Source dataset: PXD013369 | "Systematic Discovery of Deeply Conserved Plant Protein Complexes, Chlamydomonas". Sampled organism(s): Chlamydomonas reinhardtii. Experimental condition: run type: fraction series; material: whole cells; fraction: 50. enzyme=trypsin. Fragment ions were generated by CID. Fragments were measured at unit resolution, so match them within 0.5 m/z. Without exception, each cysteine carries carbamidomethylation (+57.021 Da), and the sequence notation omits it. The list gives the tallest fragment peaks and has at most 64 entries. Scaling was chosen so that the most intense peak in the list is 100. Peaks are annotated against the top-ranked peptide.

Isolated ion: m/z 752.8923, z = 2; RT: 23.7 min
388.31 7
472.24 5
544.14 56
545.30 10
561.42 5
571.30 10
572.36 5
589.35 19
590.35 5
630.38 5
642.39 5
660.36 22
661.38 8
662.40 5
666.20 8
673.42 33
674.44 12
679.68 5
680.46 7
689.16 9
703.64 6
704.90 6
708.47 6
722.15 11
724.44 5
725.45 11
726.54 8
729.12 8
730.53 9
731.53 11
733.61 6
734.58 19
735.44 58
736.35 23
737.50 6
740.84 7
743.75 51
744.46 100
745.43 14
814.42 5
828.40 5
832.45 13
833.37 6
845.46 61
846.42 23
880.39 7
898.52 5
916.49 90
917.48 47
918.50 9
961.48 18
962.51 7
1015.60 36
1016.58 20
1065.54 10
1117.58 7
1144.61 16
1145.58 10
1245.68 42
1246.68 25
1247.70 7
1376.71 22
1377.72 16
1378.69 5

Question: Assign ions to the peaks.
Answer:
* 388.31 = y3
* 472.24 = b4-H2O
* 561.42 = a5
* 571.30 = b5-H2O
* 589.35 = b5
* 590.35 = b5 iso1
* 642.39 = b6-H2O
* 660.36 = b6
* 661.38 = b6 iso1
* 673.42 = y6
* 674.44 = y6 iso1
* 689.16 = y13++
* 743.75 = parent-H2O++
* 744.46 = y7
* 745.43 = y7 iso1
* 814.42 = b8-H2O
* 828.40 = y8-NH3
* 832.45 = b8
* 833.37 = b8 iso1
* 845.46 = y8
* 846.42 = y8 iso1
* 898.52 = y9-H2O
* 916.49 = y9
* 917.48 = y9 iso1
* 961.48 = b9
* 962.51 = b9 iso1
* 1015.60 = y10
* 1016.58 = y10 iso1
* 1117.58 = b11
* 1144.61 = y11
* 1145.58 = y11 iso1
* 1245.68 = y12
* 1246.68 = y12 iso1
* 1376.71 = y13
* 1377.72 = y13 iso1

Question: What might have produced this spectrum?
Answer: KMTEVATAEGVNVR, high

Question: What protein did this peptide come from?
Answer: Adenosine kinase (CHLRE_03g204601v5, A0A2K3DZ72), residues 12 to 25.

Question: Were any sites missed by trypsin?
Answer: Yes, 1; the enzyme did not cut after K1.